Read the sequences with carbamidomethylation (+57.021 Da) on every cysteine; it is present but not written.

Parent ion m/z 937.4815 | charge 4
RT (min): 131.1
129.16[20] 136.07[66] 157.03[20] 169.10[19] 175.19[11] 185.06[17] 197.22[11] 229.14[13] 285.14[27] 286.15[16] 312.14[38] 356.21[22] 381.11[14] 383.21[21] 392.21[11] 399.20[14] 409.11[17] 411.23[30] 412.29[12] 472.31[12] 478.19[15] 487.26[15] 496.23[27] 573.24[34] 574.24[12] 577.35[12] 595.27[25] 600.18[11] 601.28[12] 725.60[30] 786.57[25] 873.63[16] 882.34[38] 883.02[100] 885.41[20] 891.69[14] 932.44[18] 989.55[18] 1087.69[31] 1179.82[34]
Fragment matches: 136.07: immonium Y; 882.34: y17++; 1179.82: y23++; 573.24: y5; 1087.69: y21++; 725.60: y21+++; 285.14: b3; 356.21: b4; 885.41: b9; 129.16: a2; 157.03: b2; 932.44: y18++; 989.55: y19++; 487.26: b5; 472.31: y4; 574.24: y5 13C; 175.19: y1; 600.18: b6 or y11++
Best candidate: GVQAMLDAVIDYLPSPVDVPAINGILDD[-18.0106]GKDTPAER
Match probability: 15%
Not ruled out: GVQAMLDAVIDYLPSPVDVPAINGILD[-18.0106]DGKDTPAER - 15%

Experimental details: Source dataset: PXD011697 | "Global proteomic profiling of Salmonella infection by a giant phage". The sample material stems from Salmonella phage SPN3US. Sample conditions: material: cells; medium: M9CA medium with glucose. Protease: trypsin. The mass spectrometer used for acquisition was Orbitrap Fusion Lumos. Fragment m/z values are accurate only to about 0.5.